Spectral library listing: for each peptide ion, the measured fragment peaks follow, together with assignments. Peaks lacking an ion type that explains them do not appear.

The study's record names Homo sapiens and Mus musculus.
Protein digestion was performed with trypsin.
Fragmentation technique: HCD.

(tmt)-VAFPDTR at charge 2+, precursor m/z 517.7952
112.087		1 (imm(R-NH3))
120.081		2 (imm(F))
158.092		5 (y1-NH3)
175.119		14 (y1)
213.087		2 (internal PD)
230.170		21 (cleaved tag)
258.156		2 (y2-H2O)
259.140		6 (y2-NH3)
276.166		100 (y2)
301.243		11 (a1)
314.134		1 (internal PDT)
329.238		17 (b1)
372.281		2 (a2)
400.275		19 (b2)
471.219		3 (y4-NH3)
488.246		2 (y4)
547.342		20 (b3)
635.318		1 (y5)
706.349		4 (y6)
759.419		32 (b5)
Posterior probability: 0.98

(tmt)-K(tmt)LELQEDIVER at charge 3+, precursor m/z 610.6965
158.092		4 (y1-NH3)
175.119		32 (y1)
229.119		2 (internal DI)
230.170		16 (cleaved tag)
287.135		5 (y2-NH3)
294.218		7 (b1^2)
304.162		3 (y2)
350.760		5 (b2^2)
403.229		4 (y3)
415.281		34 (b3^2)
471.823		12 (b4^2)
516.314		29 (y4)
535.853		14 (b5^2)
600.375		10 (b6^2)
604.692		6 (parent-H2O^3)
605.026		9 (parent-NH3^3)
631.341		8 (y5)
648.879		2 (b7-H2O^2)
649.376		4 (b7-NH3^2)
657.887		100 (b7^2)
714.429		23 (b8^2)
760.382		7 (y6)
763.965		6 (b9^2)
828.477		9 (b10^2)
871.420		2 (y7-NH3)
888.441		7 (y7)
1001.524		9 (y8)
1130.568		5 (y9)
1243.652		5 (y10)
1314.771		3 (b7)
Posterior probability: 0.99

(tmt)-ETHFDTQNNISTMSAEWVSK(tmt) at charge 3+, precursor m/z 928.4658
159.091		10 (imm(W))
230.169		100 (cleaved tag)
359.211		11 (b1)
376.275		67 (y1)
430.210		45 (b5^2)
460.261		17 (b2)
463.307		92 (y2)
471.729		14 (b6-H2O^2)
480.734		17 (b6^2)
535.758		15 (b7-H2O^2)
544.762		22 (b7^2)
562.374		52 (y3)
597.318		42 (b3)
601.786		46 (b8^2)
649.800		9 (b9-H2O^2)
650.292		33 (b9-NH3^2)
658.805		85 (b9^2)
706.835		15 (b10-NH3^2)
715.346		26 (b10^2)
744.387		23 (b4)
748.454		58 (y4)
750.348		11 (b11-NH3^2)
859.418		42 (b5)
877.500		22 (y5)
948.533		24 (y6)
960.462		12 (b6)
1035.564		31 (y7)
1166.606		14 (y8)
1316.606		10 (b9)
1354.683		15 (y10)
Posterior probability: 0.99

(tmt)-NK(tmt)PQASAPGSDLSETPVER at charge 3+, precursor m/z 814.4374
175.118		26 (y1)
230.170		100 (cleaved tag)
351.238		7 (b2^2)
357.139		9 (internal PGSD)
463.795		22 (b4^2)
483.252		6 (y4-NH3)
499.312		19 (b5^2)
500.282		15 (y4)
533.820		8 (b6-H2O^2)
542.829		58 (b6^2)
569.343		6 (b7-H2O^2)
578.349		37 (b7^2)
601.332		19 (y5)
701.470		10 (b2)
756.412		14 (b11^2)
817.409		14 (y7)
930.490		27 (y8)
1084.641		12 (b6)
1155.683		11 (b7)
1189.573		13 (y11)
1286.621		37 (y12)
1357.651		7 (y13)
1740.855		9 (y17)
Posterior probability: 0.99